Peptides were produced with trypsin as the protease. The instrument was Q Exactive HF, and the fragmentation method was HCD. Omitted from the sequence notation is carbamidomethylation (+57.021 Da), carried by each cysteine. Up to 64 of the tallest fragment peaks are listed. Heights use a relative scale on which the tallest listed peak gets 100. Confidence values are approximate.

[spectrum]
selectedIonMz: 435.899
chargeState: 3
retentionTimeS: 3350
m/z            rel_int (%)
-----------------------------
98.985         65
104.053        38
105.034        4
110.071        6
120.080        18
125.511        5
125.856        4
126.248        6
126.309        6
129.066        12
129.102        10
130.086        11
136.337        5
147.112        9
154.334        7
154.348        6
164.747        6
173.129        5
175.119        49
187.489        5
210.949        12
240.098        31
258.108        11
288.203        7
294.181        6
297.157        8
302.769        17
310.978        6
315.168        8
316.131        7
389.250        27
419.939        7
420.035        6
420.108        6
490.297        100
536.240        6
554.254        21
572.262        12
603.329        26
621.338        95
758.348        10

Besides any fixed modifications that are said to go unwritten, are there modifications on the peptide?
No, there is none to report.

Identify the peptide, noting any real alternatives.
EQLNSLMTTLR, high

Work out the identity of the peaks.
104.053: M immonium | 175.119: y1 | 240.098: b2-H2O | 258.108: b2 | 288.203: y2 | 297.157: internal LNS-H2O | 315.168: internal LNS | 389.250: y3 | 490.297: y4 | 554.254: b5-H2O | 572.262: b5 | 603.329: y5-H2O | 621.338: y5

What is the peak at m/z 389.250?
That's y3 at m/z 389.250, in other words the last 3 residues (TLR), charge 1+.

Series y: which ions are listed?
y1, y2, y3, y4 and y5.

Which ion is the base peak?
The peak at m/z 490.297 is assigned to y4, which represents the last 4 residues (TTLR), charge 1+.

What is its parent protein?
Myosin heavy chain, muscle (Mhc, P05661), residues 654 to 664; number of other genes with the same peptide: 2.